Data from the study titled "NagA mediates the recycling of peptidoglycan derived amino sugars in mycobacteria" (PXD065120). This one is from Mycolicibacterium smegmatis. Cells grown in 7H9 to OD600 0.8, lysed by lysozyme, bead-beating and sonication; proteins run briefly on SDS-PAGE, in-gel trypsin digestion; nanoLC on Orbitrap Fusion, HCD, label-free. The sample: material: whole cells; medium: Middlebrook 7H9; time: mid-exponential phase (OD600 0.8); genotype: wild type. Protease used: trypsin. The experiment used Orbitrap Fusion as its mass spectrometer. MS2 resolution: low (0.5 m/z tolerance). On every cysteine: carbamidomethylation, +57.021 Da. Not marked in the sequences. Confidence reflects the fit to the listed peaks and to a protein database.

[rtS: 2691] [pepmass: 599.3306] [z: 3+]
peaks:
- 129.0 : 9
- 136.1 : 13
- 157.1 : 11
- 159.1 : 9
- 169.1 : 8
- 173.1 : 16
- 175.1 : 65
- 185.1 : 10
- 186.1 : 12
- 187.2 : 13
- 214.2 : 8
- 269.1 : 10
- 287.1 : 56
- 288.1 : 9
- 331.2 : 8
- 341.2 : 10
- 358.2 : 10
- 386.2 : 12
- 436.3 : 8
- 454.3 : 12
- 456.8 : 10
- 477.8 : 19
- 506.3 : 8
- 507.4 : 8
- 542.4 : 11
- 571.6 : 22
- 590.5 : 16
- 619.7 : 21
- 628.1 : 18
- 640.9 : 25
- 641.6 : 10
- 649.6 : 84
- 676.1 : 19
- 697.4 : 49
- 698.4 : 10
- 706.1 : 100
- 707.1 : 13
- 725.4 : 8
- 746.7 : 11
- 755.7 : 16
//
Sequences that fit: {"DGNVLTLELQRPERR": "near certain"}
Monoisotopic mass: 1794.9700 Da
Precursor mass error: -0.0 ppm
Matched intensity: 53%
Cleavages seen: 7 of 14
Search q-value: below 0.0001
Protein: Enoyl-CoA hydratase (MSMEG_5639, A0R3Y5)
Organism: Mycolicibacterium smegmatis
Observed mass: 1794.970 Da
What each peak is: [(706.1, "y11^2+"), (649.6, "y10^2+"), (175.1, "y1"), (287.1, "b3"), (477.8, "y7^2+"), (173.1, "b2"), (755.7, "y12^2+"), (386.2, "b4"), (542.4, "y8^2+ or b10^2+"), (157.1, "y1-18"), (269.1, "b3-18"), (358.2, "a4"), (331.2, "y2")]